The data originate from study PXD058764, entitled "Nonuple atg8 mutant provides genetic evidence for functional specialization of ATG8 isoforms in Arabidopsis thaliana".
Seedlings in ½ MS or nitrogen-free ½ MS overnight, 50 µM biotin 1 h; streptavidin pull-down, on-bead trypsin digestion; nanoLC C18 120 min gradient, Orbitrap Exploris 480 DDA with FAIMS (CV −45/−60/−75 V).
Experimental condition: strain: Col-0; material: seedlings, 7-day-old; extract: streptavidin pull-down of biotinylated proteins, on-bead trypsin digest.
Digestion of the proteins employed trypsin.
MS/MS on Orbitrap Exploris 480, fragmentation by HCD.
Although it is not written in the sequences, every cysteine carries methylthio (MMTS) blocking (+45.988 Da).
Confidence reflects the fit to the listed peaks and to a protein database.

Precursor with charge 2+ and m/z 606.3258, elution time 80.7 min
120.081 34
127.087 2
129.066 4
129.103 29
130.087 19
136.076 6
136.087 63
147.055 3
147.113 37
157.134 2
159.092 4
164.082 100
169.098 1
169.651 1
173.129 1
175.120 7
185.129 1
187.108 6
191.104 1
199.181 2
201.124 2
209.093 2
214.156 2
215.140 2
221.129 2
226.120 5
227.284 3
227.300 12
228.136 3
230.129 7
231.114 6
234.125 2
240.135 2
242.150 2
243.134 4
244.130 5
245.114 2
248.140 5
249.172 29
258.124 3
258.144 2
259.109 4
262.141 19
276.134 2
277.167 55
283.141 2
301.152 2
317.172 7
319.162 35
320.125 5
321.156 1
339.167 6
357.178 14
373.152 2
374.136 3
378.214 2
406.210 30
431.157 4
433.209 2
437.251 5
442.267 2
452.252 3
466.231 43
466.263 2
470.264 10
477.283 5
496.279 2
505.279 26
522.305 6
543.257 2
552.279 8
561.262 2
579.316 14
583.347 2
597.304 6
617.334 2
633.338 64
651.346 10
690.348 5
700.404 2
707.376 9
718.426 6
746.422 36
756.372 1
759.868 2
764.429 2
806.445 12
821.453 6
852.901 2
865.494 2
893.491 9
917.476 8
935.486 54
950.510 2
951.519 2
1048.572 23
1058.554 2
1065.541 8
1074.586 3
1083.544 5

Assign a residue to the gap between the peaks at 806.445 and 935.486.
Spacing 129.041 -> glutamate (E), residue mass 129.043.

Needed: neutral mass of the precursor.
Taking the proton mass 1.00728 off the m/z and then multiplying by 2 gives 1210.637 Da.

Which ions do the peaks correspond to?
y1 = 147.113, y2 = 262.141, y3 = 319.162, y4 = 466.231, y5 = 579.316, y6 = 707.376, y7 = 806.445, y8 = 935.486, y9 = 1048.572, b1 = 164.082, b2 = 277.167, b3 = 406.210, b4 = 505.279, b5 = 633.338, b5^2 = 317.172, b6 = 746.422, b7 = 893.491, b8 = 950.510, b9 = 1065.541, y1-H2O = 129.103, y1-NH3 = 130.087, y2-H2O = 244.130, y2-NH3 = 245.114, y3-H2O = 301.152, y6-NH3 = 690.348, y8-H2O = 917.476, a1 = 136.087, a2 = 249.172, a3 = 378.214, a4 = 477.283, a6 = 718.426, a7 = 865.494, internal-QI-CO = 214.156, internal-IE-CO = 215.140, internal-VQ = 228.136, internal-QI = 242.150, internal-IE = 243.134, internal-FGD = 320.125, internal-EVQ-H2O = 339.167, internal-EVQ = 357.178, internal-IFGD = 433.209, internal-IEVQ = 470.264, Imm-F = 120.081, b8 iso1 = 951.519

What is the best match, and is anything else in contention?
(+26.02)-HIEVQIFGDK
Reliability: 90%

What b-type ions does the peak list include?
b1, b2, b3, b4, b5, b6, b7, b8 and b9.

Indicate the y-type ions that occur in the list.
y1, y2, y3, y4, y5, y6, y7, y8 and y9.